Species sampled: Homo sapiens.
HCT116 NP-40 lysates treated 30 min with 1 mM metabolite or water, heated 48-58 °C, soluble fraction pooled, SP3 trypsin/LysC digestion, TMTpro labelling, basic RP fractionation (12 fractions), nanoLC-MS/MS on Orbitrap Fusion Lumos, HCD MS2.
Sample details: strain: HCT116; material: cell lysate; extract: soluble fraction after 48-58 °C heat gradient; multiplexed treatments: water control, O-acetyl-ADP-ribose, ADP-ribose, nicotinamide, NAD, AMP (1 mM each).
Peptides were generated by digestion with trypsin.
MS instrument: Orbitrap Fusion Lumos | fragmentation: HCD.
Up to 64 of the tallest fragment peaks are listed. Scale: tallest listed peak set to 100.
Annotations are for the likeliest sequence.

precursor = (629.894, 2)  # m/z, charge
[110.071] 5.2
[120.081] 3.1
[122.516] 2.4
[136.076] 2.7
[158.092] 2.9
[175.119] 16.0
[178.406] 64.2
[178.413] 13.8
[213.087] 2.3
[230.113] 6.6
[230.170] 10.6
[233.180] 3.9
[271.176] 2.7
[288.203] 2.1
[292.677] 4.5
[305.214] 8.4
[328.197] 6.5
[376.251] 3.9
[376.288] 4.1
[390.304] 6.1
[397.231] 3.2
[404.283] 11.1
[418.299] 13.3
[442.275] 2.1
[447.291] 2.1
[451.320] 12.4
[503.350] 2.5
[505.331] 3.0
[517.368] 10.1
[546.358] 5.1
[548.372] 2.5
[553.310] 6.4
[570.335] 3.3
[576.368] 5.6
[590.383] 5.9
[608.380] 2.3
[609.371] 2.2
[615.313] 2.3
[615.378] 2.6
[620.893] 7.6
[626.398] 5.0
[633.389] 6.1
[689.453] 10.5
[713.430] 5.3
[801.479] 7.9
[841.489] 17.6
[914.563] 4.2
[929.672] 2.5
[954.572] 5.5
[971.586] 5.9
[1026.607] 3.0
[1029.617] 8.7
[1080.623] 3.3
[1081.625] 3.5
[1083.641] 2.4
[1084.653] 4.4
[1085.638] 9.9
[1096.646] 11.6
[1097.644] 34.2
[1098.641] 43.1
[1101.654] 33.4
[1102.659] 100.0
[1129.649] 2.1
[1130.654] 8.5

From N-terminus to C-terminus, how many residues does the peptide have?
Residue count: 9.

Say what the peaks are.
mz,ion
158.092,y(1)-NH3
175.119,y(1)
271.176,y(2)-NH3
288.203,y(2)
305.214,intact tag
328.197,y(3)-NH3
390.304,a(1)
418.299,b(1)
546.358,b(2)
609.371,y(6)-NH3
615.378,b(3)-H2O
620.893,precursor-H2O^2
626.398,y(6)
633.389,b(3)
713.430,y(7)
801.479,b(5)
841.489,y(8)
914.563,b(6)
971.586,b(7)

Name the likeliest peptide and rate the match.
{"(tmtpro)-LQSPALGLR": "99%"}